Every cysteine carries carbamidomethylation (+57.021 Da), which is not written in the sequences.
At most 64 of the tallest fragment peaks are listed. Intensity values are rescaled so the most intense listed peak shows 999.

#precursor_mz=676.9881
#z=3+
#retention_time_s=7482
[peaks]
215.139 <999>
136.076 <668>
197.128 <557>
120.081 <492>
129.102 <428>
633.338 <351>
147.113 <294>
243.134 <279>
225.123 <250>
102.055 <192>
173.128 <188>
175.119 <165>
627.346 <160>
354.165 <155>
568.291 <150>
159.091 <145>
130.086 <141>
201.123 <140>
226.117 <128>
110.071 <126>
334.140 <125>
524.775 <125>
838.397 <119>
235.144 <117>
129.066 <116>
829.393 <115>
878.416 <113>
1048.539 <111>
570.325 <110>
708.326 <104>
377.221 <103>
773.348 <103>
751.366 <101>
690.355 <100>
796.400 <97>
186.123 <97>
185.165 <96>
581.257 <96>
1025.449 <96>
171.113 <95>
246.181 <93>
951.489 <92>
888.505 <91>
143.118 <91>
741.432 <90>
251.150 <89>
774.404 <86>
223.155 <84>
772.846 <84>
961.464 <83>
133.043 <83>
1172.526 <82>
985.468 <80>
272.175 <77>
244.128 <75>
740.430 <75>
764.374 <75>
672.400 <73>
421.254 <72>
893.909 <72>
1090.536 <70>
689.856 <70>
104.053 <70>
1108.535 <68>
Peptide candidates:
* EIELEDKFM[+15.9949]NMGAQMVK (98%)
Modifications: oxidation on M9; Theoretical neutral mass: 2027.9366 Da; Share of listed intensity explained: 49%; Bond coverage: 12 of 16; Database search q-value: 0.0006; Precursor neutral mass: 2027.942 Da; Stretches of unproven order: E1-I2, D6-K7, G12-Q14
Fragment ions:
147.113  y_1
246.181  y_2
377.221  y_3
633.338  y_6
764.374  y_7
878.416  y_8
1025.449  y_9
1172.526  y_10
708.326  y_12++
772.846  y_13++
829.393  y_14++
893.909  y_15++
243.134  b_2
129.102  y_1-H2O
130.086  y_1-NH3
961.464  y_9-CH4SO
225.123  b_2-H2O
354.165  b_3-H2O
102.055  a_1
215.139  a_2
129.066  int GA
244.128  int DK
104.053  immonium M
120.081  immonium F
773.348  y_13++ M+1

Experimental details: Conditions of this sample: organism: microbial mat metagenome (Epsilon- and Gammaproteobacteria); material: filamentous microbial biofilm; setting: shallow-water marine gas vent, about 3 m depth; extract: total protein, Laemmli buffer and urea, in-gel trypsin digest; method: label-free nanoLC-MS/MS, C18, Q Exactive HF, data-dependent acquisition. Protein digestion was performed with trypsin.